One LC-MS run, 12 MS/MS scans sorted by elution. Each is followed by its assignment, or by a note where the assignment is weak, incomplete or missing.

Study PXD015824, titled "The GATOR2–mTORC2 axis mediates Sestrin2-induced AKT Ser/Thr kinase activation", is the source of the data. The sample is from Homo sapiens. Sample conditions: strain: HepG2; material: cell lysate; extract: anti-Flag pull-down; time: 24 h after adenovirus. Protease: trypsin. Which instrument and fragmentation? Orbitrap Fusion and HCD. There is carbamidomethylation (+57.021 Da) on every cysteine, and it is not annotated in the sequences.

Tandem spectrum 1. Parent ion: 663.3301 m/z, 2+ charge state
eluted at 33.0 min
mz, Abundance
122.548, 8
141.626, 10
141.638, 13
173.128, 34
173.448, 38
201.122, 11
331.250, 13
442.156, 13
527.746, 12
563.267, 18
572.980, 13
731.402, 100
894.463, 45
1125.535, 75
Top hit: TVACYPEKTTR
ID confidence: good
Bond coverage: 4 of 10
Order taken from the database: T1-V2, P6-R11
Explained peaks: 173.128 is a2, 201.122 is b2, 527.746 is y8 2+, 563.267 is y9 2+, 731.402 is y6, 894.463 is y7, 1125.535 is y9

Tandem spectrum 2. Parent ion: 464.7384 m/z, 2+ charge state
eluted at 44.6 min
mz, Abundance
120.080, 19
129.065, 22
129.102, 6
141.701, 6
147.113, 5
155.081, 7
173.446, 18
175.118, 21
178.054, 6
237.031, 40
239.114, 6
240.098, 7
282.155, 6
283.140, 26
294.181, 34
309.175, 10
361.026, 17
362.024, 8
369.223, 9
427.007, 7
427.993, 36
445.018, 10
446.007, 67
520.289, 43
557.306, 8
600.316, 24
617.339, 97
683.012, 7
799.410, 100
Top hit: none found

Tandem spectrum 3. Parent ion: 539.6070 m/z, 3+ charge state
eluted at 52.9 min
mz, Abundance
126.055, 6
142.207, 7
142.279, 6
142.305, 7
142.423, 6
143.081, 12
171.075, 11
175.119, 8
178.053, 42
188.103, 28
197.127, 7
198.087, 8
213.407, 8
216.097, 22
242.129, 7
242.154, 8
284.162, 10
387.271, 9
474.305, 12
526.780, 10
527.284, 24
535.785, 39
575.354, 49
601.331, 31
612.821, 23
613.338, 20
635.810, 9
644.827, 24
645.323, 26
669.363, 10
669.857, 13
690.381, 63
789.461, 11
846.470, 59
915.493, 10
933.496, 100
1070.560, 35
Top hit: unidentified

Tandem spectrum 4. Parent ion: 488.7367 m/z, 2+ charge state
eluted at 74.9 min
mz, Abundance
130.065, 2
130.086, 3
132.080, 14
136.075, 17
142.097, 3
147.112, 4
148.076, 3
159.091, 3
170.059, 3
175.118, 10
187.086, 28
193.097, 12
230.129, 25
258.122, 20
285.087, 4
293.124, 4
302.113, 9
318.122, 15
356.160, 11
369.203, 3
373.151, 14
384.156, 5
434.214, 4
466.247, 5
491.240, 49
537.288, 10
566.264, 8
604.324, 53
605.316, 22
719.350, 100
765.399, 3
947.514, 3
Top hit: no confident match

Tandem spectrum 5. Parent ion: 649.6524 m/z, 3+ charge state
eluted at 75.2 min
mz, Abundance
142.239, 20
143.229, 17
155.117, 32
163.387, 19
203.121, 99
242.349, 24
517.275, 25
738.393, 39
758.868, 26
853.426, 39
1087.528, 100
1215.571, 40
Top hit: VMAESTIQSFDAINHQR
ID confidence: good
Bond coverage: 5 of 16
Order taken from the database: V1-E4, S5-I7, S9-F10, A12-R17
Explained peaks: 203.121 is a2, 738.393 is y6, 758.868 is y13 2+, 853.426 is y7, 1087.528 is y9, 1215.571 is y10

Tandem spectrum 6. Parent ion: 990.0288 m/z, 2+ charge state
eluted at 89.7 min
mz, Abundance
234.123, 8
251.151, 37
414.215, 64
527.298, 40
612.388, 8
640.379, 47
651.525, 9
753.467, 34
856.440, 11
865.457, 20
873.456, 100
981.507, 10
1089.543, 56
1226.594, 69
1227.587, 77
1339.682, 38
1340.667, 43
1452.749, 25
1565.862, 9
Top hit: LHYLLLHTDGPLASSWR
ID confidence: good
Bond coverage: 7 of 16
Order taken from the database: L1-H2, T8-D9, G10-R17
Explained peaks: 251.151 is b2, 414.215 is b3, 527.298 is b4, 612.388 is a5, 640.379 is b5, 753.467 is b6, 856.440 is y8-NH3, 873.456 is y8, 981.507 is precursor-NH3 2+, 1089.543 is y10, 1226.594 is y11, 1227.587 is y11 isotope, 1339.682 is y12, 1452.749 is y13, 1565.862 is y14

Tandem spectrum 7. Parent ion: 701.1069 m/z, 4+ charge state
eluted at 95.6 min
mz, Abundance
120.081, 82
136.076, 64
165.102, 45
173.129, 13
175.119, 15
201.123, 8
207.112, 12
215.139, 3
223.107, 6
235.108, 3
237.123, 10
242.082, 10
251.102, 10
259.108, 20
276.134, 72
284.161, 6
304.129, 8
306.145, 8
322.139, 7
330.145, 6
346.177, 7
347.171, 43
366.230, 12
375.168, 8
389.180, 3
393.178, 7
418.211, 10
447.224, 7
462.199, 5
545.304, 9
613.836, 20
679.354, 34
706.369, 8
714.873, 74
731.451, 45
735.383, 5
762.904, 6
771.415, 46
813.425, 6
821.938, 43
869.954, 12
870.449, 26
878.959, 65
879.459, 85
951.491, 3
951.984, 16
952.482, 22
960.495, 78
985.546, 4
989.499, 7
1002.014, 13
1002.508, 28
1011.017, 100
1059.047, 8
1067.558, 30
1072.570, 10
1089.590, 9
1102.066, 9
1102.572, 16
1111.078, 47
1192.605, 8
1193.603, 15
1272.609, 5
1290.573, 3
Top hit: FQAAYSLTYNTIAMHSGVDTSVLRR
ID confidence: firm
Bond coverage: 16 of 24
Order taken from the database: F1-Q2, S16-D19, T20-R24
Explained peaks: 120.081 is immonium F, 136.076 is immonium Y, 173.129 is internal-SL-CO, 175.119 is y1, 201.123 is internal-SL, 207.112 is internal-AY-CO, 215.139 is internal-LT, 223.107 is internal-YS-CO, 235.108 is internal-AY, 251.102 is internal-YS, 259.108 is b2-NH3, 276.134 is b2, 304.129 is internal-AYS-H2O, 306.145 is internal-AAY, 322.139 is internal-AYS, 330.145 is b3-NH3, 347.171 is b3, 366.230 is y6 2+, 393.178 is internal-AAYS, 418.211 is b4, 545.304 is y10 2+, 613.836 is y11 2+, 679.354 is y12 2+, 714.873 is y13 2+, 731.451 is y6, 762.904 is y14-NH3 2+, 771.415 is y14 2+, 813.425 is y15-NH3 2+, 821.938 is y15 2+, 869.954 is y16-H2O 2+, 870.449 is y16-NH3 2+, 878.959 is y16 2+, 879.459 is y16 2+ isotope, 951.491 is y17-H2O 2+, 951.984 is y17-NH3 2+, 952.482 is y17-NH3 2+ isotope, 960.495 is y17 2+, 985.546 is y9-NH3, 1002.014 is y18-H2O 2+, 1002.508 is y18-NH3 2+, 1011.017 is y18 2+, 1059.047 is y19-NH3 2+, 1067.558 is y19 2+, 1072.570 is y10-NH3, 1102.066 is y20-H2O 2+, 1102.572 is y20-H2O 2+ isotope, 1111.078 is y20 2+, 1192.605 is y21 2+

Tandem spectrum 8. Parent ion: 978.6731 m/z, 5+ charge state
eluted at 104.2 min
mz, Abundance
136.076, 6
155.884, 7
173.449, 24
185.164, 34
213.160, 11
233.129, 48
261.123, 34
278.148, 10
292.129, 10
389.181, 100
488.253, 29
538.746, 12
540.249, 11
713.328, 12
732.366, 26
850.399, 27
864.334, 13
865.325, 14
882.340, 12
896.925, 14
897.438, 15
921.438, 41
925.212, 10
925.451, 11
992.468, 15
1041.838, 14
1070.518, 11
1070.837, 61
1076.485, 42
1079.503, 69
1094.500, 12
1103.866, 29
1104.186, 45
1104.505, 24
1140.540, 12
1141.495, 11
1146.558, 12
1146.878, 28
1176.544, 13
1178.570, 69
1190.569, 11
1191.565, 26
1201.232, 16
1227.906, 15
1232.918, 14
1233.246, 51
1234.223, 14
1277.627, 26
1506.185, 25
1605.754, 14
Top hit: no reliable match

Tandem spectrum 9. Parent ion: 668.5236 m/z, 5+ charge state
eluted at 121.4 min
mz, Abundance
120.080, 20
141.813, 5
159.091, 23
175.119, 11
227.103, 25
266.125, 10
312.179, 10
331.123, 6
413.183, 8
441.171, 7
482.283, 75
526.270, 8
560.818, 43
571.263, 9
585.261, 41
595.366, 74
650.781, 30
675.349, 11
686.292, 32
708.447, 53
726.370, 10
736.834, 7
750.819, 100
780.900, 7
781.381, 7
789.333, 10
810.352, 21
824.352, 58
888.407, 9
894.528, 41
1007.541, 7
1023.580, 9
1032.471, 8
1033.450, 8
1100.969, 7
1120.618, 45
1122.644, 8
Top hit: HQCSYLVGSHMAEFLQTGGDPEWLLGLHR
ID confidence: firm
Bond coverage: 17 of 28
Order taken from the database: H1-Q2, C3-L6, G8-H10, L15-T17, G18-D20, G26-L27
Explained peaks: 120.080 is immonium F, 159.091 is immonium W, 175.119 is y1, 227.103 is internal-PE, 266.125 is b2, 312.179 is y2, 331.123 is internal-TGGD, 413.183 is internal-PEW, 482.283 is y4, 560.818 is y9 2+, 585.261 is b10 2+, 595.366 is y5, 650.781 is b11 2+, 675.349 is y12 2+, 686.292 is b12 2+, 708.447 is y6, 750.819 is b13 2+, 780.900 is y14-H2O 2+, 781.381 is y14-NH3 2+, 789.333 is b6, 824.352 is b14 2+, 888.407 is b7, 894.528 is y7, 1023.580 is y8, 1100.969 is b20-H2O 2+, 1120.618 is y9

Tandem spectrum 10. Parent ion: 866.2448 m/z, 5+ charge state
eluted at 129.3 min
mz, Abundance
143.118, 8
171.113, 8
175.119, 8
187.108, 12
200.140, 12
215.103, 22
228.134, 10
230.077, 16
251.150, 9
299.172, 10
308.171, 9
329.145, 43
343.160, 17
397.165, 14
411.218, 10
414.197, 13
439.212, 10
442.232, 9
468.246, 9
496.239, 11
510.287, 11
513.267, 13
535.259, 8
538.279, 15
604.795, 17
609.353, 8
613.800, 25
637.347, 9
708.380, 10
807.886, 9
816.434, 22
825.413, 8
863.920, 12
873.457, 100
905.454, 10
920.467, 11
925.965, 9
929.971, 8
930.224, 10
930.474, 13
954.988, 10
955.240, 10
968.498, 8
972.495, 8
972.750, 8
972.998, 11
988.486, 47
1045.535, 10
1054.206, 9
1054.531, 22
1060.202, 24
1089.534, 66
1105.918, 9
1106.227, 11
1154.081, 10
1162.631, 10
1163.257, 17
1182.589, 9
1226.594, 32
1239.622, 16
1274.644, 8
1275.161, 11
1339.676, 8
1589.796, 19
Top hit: VDNLAVVMGLHPDYFTSFWRLHYLLLHTDGPLASSWR
ID confidence: good
Bond coverage: 13 of 36
Order taken from the database: V1-D2, V6-H11, P12-L25, P31-A33, S34-W36
Explained peaks: 143.118 is internal-AV-CO, 171.113 is internal-AV, 175.119 is y1, 187.108 is a2, 200.140 is internal-NL-CO, 215.103 is b2, 228.134 is internal-NL, 230.077 is internal-DN, 251.150 is internal-LH, 299.172 is internal-NLA, 308.171 is internal-GLH, 329.145 is b3, 343.160 is internal-DNL, 414.197 is internal-DNLA, 439.212 is internal-MGLH, 442.232 is b4, 496.239 is b5-NH3, 513.267 is b5, 535.259 is y4, 604.795 is y11-H2O 2+, 613.800 is y11 2+, 816.434 is y7, 825.413 is b8-NH3, 873.457 is y8, 988.486 is y9, 1060.202 is y26 3+, 1089.534 is y10, 1226.594 is y11, 1339.676 is y12, 1589.796 is y26 2+

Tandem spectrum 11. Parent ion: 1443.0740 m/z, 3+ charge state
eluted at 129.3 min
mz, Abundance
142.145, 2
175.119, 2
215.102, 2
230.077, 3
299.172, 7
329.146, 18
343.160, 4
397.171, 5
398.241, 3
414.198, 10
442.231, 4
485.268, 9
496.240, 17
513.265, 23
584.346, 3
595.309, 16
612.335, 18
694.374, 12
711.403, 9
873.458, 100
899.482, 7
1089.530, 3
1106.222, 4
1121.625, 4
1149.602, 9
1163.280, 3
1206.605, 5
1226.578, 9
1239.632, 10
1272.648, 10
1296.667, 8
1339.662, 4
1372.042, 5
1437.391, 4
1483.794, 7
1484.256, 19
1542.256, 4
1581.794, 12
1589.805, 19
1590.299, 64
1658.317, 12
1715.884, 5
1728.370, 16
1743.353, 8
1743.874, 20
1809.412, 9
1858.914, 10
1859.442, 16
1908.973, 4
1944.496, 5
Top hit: VDNLAVVMGLHPDYFTSFWRLHYLLLHTDGPLASSWR
ID confidence: good
Bond coverage: 14 of 36
Order taken from the database: V1-D2, G9-L10, P12-L25, T28-D29, G30-W36
Explained peaks: 175.119 is y1, 215.102 is b2, 230.077 is internal-DN, 299.172 is internal-NLA, 329.146 is b3, 343.160 is internal-DNL, 398.241 is internal-NLAV, 414.198 is internal-DNLA, 442.231 is b4, 485.268 is a5, 496.240 is b5-NH3, 513.265 is b5, 595.309 is b6-NH3, 612.335 is b6, 694.374 is b7-NH3, 711.403 is b7, 873.458 is y8, 1089.530 is y10, 1149.602 is b11, 1226.578 is y11, 1339.662 is y12, 1437.391 is precursor-NH3 3+, 1589.805 is y26 2+, 1590.299 is y26 2+ isotope, 1658.317 is y27 2+, 1743.353 is y29 2+

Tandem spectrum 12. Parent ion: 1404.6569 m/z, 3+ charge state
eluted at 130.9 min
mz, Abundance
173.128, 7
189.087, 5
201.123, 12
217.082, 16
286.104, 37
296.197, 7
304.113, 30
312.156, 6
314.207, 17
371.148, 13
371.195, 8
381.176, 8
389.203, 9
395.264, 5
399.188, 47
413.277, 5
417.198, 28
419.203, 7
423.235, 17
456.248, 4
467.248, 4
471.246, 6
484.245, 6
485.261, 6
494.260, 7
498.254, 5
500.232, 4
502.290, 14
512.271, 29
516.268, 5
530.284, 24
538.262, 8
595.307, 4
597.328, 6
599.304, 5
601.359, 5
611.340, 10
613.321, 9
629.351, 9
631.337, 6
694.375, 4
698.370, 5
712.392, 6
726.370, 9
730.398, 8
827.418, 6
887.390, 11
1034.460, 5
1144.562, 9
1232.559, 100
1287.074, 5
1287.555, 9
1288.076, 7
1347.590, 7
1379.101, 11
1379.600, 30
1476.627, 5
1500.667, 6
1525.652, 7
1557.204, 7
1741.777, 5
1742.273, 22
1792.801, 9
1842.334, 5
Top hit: SESLLVTPSADILEPSPHPDMLCFVEDPTFGYEDFTR
ID confidence: good
Bond coverage: 14 of 36
Order taken from the database: S1-E2, P8-E14, P15-V25, P28-T29, G31-E33, F35-R37
Explained peaks: 173.128 is internal-SL-CO, 189.087 is a2, 201.123 is internal-SL, 217.082 is b2, 286.104 is b3-H2O, 296.197 is internal-SLL-H2O, 304.113 is b3, 314.207 is internal-SLL, 389.203 is a4, 399.188 is b4-H2O, 413.277 is internal-SLLV, 417.198 is b4, 419.203 is internal-PSPH, 423.235 is y3, 471.246 is internal-DILE, 502.290 is a5, 512.271 is b5-H2O, 530.284 is b5, 538.262 is y4, 597.328 is internal-PSADIL, 601.359 is a6, 611.340 is b6-H2O, 629.351 is b6, 712.392 is b7-H2O, 730.398 is b7, 887.390 is y7, 1034.460 is y8, 1232.559 is y10, 1347.590 is y11, 1379.101 is y23 2+, 1379.600 is y23 2+ isotope, 1476.627 is y12, 1741.777 is y30 2+